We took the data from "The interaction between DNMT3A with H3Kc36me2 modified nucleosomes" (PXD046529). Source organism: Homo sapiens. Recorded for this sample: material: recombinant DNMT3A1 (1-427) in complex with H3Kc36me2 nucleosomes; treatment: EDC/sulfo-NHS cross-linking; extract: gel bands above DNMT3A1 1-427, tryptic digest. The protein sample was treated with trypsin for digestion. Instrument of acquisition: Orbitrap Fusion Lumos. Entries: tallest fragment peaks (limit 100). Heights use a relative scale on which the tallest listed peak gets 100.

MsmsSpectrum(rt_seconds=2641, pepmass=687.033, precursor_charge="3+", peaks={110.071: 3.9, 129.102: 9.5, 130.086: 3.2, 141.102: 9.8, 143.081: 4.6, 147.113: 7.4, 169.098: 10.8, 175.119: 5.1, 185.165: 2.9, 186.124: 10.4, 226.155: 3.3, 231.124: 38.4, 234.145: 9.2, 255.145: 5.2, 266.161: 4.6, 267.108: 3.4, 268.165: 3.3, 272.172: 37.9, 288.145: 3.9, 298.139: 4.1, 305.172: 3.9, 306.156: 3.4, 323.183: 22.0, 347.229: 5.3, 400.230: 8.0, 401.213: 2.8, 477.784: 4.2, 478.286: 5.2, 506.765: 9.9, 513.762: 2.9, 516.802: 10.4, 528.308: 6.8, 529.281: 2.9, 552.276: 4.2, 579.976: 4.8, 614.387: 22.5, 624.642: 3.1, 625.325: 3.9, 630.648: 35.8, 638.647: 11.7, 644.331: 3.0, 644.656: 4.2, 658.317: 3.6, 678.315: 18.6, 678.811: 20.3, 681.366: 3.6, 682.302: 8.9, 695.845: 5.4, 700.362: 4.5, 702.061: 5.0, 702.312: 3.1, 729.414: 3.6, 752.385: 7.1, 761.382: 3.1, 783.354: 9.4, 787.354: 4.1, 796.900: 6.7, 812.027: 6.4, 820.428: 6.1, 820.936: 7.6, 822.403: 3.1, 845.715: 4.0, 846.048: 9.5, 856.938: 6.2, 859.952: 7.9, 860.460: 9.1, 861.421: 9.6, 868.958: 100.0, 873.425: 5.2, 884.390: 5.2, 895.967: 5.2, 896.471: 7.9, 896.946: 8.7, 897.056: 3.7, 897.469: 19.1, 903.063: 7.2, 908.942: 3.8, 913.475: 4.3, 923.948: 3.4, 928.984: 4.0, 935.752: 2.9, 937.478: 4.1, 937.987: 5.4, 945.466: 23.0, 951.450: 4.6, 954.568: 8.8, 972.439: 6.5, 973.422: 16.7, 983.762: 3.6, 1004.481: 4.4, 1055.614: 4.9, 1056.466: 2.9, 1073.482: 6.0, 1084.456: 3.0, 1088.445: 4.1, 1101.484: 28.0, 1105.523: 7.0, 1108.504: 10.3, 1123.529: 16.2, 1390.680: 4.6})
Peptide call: K(cam)HPPVESGDTPKDPAVISK (confidence 80%) or (cam)-KHPPVESGDTPKDPAVISK (confidence 5%)
The site of the modification is ambiguous.
Observed mass: 2058.077 Da
Matched peaks (best match): 110.071 imm. H; 129.102 y1-H2O; 130.086 y1-NH3; 147.113 y1; 234.145 y2; 268.165 internal PAV; 305.172 b2-H2O; 306.156 b2-NH3; 323.183 b2; 347.229 y3; 477.784 y9^2; 528.308 y10^2; 614.387 y6; 625.325 y18^3; 729.414 y7; 820.428 y16^2; 820.936 y16^2 iso1; 856.938 b16^2; 859.952 y17-H2O^2; 860.460 y17-H2O^2 iso1; 868.958 y17^2; 913.475 b17^2; 937.478 y18^2; 937.987 y18^2 iso1; 954.568 y9; 1004.481 b9; 1055.614 y10; 1105.523 b10